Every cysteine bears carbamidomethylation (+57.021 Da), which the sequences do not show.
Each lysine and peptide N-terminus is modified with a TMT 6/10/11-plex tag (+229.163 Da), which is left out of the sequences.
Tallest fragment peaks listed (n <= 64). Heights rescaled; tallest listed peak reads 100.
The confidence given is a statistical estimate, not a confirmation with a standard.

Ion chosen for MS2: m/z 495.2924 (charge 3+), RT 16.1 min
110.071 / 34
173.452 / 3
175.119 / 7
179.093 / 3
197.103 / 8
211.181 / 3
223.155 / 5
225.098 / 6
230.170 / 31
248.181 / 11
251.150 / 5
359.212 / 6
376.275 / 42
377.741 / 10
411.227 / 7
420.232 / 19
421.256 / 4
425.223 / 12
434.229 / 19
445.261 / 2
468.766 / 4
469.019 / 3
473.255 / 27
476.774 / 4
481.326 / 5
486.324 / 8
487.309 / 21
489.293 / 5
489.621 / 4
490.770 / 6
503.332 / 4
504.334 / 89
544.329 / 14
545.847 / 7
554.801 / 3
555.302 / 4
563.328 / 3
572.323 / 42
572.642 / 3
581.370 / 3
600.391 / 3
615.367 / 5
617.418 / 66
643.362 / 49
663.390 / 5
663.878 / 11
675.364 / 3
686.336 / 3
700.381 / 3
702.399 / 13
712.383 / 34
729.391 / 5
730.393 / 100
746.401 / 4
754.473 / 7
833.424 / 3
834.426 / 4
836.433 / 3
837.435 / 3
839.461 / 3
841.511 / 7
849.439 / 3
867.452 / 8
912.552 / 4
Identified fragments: b5 (730.393) | y2 (504.334) | y3 (617.418) | b4 (643.362) | y1 (376.275) | b3 (572.323) | H immonium (110.071) | b5-H2O (712.383) | cleaved tag (230.170) | b2 (473.255) | y2-NH3 (487.309) | b6(2+) (434.229) | a3 (544.329) | a5 (702.399) | b6-H2O(2+) (425.223) | y4(2+) (377.741) | b6 (867.452) | internal-SH-CO (197.103) | y2-H2O (486.324) | y5 (841.511) | y4 (754.473) | internal-SH (225.098) | b1 (359.212) | b7(2+) (490.770) | internal-HL (251.150) | internal-HL-CO (223.155) | a4 (615.367) | parent-H2O(3+) (489.293) | y6 (912.552) | y5(2+) (421.256) | b3-NH3 (555.302) | parent-NH3(3+) (489.621) | y8(2+) (563.328) | a6 (839.461) | b8(2+) (554.801) | b6-H2O (849.439) | y3-NH3 (600.391) | a2 (445.261)
Sequences that fit:
1. ENVASHLQK - 0.99
Mods: only the fixed ones; Theoretical neutral mass: 1482.8560 Da; Backbone bonds with an ion: 8 of 8; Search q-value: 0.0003

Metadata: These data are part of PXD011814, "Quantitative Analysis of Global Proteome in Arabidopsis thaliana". The biological material was derived from Arabidopsis thaliana. Recorded for this sample: material: seedling. For digestion, trypsin was used. Mass spectrometer Q Exactive, fragmentation HCD.